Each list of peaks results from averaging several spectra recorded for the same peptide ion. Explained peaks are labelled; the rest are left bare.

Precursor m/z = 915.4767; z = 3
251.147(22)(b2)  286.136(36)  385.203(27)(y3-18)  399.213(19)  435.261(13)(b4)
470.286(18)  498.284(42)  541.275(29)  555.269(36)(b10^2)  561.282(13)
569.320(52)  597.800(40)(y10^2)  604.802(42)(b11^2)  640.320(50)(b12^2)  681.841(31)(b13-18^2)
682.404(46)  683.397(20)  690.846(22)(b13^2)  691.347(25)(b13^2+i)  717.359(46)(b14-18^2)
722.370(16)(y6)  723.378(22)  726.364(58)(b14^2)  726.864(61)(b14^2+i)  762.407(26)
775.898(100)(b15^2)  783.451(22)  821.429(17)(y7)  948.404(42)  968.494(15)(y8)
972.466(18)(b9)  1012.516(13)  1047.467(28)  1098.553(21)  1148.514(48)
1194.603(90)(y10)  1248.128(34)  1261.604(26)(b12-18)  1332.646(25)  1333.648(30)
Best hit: HLIADGHEVHVATAVPEFVFTAEVR
Match probability: 99%
Close rivals: n/a
PTMs: none
Theoretical neutral mass: 2743.4082 Da
Bond coverage: 12 of 24
Stretches of unproven order: H1-L2, I3-A4, D5-V9, P16-E17, F20-R25

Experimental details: The specimen is from Zea mays. Frag. method: CID.